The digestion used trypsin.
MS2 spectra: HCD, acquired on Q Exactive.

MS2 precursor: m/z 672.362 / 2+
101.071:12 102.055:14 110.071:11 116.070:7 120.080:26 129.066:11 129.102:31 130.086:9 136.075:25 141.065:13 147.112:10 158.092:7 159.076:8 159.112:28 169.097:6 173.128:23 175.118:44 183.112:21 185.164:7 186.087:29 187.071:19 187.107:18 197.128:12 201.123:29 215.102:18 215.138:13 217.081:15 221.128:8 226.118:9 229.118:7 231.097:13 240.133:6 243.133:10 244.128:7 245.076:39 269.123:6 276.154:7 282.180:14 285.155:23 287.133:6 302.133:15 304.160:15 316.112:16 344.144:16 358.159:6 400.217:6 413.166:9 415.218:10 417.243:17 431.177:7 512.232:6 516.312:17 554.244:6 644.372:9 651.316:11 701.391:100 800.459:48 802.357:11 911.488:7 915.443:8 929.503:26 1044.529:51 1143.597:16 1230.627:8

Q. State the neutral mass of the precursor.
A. Result 1342.709 Da; calc: (m/z − 1.00728) × 2.

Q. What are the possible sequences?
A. LSVDEVGQVLER
Match confidence: 99%

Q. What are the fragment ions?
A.
- 101.071: immonium Q
- 102.055: immonium E
- 158.092: y1-NH3
- 159.112: int SV-CO
- 169.097: int SV-H2O
- 173.128: a2
- 175.118: y1
- 183.112: b2-H2O
- 186.087: int GQ
- 187.107: int SV
- 201.123: b2
- 215.102: int VD
- 215.138: int LE-CO
- 217.081: int DE-CO
- 229.118: int EV
- 243.133: int LE
- 245.076: int DE
- 282.180: b3-H2O
- 285.155: int VGQ
- 287.133: y2-NH3
- 302.133: int SVD
- 304.160: y2
- 344.144: int VDE
- 400.217: y3-NH3
- 415.218: b4
- 417.243: y3
- 431.177: int SVDE
- 516.312: y4
- 644.372: y5
- 701.391: y6
- 800.459: y7
- 911.488: y8-H2O
- 929.503: y8
- 1044.529: y9
- 1143.597: y10
- 1230.627: y11

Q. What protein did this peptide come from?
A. Bm9047 (Bm9047, A0A0K0JXX0), residues 25 to 36.

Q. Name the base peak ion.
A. The peak at m/z 701.391 belongs to y6, i.e. the last 6 residues (GQVLER), charge 1+.